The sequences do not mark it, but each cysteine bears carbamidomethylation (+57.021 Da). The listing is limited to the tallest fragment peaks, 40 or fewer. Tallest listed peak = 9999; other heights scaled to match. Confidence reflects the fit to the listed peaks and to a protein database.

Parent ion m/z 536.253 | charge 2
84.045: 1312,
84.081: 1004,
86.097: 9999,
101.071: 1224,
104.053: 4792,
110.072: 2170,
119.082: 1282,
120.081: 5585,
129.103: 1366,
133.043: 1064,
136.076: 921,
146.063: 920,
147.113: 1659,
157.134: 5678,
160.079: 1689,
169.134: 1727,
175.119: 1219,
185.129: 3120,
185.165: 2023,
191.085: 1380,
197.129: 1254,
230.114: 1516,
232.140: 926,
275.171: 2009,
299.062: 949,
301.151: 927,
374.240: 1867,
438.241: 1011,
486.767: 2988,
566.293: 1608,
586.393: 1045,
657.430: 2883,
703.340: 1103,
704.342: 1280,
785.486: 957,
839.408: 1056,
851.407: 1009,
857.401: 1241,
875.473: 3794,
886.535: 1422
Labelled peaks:
m/z 86.10: imm L/I
m/z 120.08: imm F
m/z 104.05: imm M
m/z 147.11: y1
m/z 566.29: y6
m/z 129.10: y1-H2O
m/z 133.04: imm C(cam)
m/z 839.41: y8
m/z 84.08: imm K-NH3
Rank 1: MTCLFGGASK, probability 0.90
Modified residues: only the fixed ones
Molecular formula: C45H74N12O14S2
Neutral mass: 1070.491 Da
Order not shown by the fragments: M1-T2, C3-L4, F5-S9
Likely also present: ALTQALVVGAK, 2+, precursor 535.83. Ions: b2 185.13, y3 275.17, y4 374.24, y6 586.39, y7 657.43, y8 785.49, y9 886.54

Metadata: The peptides come from proteins digested with trypsin. Fragmentation used: HCD.